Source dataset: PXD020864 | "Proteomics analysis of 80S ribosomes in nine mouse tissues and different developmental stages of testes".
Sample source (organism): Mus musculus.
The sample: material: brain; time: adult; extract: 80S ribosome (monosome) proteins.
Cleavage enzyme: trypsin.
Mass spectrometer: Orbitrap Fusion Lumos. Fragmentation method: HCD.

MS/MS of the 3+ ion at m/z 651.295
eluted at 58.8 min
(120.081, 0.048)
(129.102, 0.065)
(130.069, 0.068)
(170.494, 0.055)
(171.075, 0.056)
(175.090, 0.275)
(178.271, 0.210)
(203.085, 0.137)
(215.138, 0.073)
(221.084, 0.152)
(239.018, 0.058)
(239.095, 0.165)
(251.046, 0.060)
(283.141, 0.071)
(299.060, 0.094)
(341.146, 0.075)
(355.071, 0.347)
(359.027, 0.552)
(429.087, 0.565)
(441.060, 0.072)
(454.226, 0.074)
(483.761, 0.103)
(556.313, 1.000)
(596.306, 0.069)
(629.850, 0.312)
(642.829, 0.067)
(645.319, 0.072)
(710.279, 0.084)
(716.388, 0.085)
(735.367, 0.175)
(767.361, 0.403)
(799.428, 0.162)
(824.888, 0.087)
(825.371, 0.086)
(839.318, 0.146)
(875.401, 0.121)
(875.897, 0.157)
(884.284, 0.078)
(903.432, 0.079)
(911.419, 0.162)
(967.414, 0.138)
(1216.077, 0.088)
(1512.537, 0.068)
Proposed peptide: MATDPENIIKEMPM[Oxidation]C[Carbamidomethyl]R
Reliability: weak, 50%
Other candidates: MATDPENIIKEM[Oxidation]PMC[Carbamidomethyl]R (very weak, 35%)
Species: Mus musculus
Precursor neutral mass: 1950.863 Da
Explained peaks (best match):
a(2) 175.090
b(2) 203.085
int PEN 341.146
int PENI 454.226
y(10)-H2O^2 645.319
y(5) 710.279
y(12)-CH4SO^2 735.367
y(12)^2 767.361
y(13)^2 824.888
y(6) 839.318
y(14)^2 875.401
y(14)^2 13C 875.897
y(7) 967.414